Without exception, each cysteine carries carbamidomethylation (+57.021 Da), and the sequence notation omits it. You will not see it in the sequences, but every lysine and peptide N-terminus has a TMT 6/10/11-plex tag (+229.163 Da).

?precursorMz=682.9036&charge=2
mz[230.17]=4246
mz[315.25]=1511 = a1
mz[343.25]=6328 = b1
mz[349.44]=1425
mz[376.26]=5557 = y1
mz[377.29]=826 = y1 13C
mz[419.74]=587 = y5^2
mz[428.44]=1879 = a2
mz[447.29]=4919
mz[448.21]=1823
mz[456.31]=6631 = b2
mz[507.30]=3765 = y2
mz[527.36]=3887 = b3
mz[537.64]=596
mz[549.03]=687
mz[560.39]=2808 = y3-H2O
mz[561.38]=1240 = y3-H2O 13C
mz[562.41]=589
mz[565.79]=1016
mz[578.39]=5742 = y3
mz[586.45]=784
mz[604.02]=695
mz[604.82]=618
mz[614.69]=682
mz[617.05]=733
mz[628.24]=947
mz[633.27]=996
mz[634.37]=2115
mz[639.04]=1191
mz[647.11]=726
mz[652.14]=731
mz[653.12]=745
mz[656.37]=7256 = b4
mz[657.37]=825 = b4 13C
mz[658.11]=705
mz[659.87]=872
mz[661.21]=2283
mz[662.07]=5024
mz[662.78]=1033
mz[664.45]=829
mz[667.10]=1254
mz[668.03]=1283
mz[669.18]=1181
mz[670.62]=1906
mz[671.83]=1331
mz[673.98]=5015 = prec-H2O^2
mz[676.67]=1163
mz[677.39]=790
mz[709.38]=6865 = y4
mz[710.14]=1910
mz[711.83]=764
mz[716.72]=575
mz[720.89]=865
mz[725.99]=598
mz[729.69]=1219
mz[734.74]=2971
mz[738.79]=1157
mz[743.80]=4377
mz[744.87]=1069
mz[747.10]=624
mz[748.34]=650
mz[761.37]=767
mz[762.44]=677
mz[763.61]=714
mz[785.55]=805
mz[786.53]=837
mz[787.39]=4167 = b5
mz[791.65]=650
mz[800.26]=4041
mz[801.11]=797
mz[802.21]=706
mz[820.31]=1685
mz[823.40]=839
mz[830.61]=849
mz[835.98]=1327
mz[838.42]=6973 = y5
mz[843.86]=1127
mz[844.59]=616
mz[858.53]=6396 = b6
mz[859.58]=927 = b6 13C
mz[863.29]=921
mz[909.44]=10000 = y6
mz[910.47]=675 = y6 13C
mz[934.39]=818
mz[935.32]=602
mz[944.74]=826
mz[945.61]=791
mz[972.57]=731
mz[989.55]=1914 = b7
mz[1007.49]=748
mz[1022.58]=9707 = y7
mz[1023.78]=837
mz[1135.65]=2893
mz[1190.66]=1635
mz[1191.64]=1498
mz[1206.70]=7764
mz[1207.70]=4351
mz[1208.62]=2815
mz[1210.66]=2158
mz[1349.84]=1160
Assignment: LLAEMAMK
Confidence in the match: confident, 99%
PTMs: only the fixed ones
Formula: C55[13C]8H111N11[15N]2O15S2
Error: -3.4 ppm
Explained intensity: 48%
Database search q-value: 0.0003
Neutral mass: 1363.793 Da
Specificity: one end was not made by the enzyme

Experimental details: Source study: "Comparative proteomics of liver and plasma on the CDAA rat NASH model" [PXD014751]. Derived from Rattus norvegicus. Sample details: strain: Han Wistar (RjHan:WI); time: 12 weeks on diet; diet: CDAA and CSAA animals mixed in one TMT plex. The sample was digested using trypsin. Recorded with CID fragmentation (instrument: Orbitrap Fusion Lumos). MS2 resolution: low (0.5 m/z tolerance).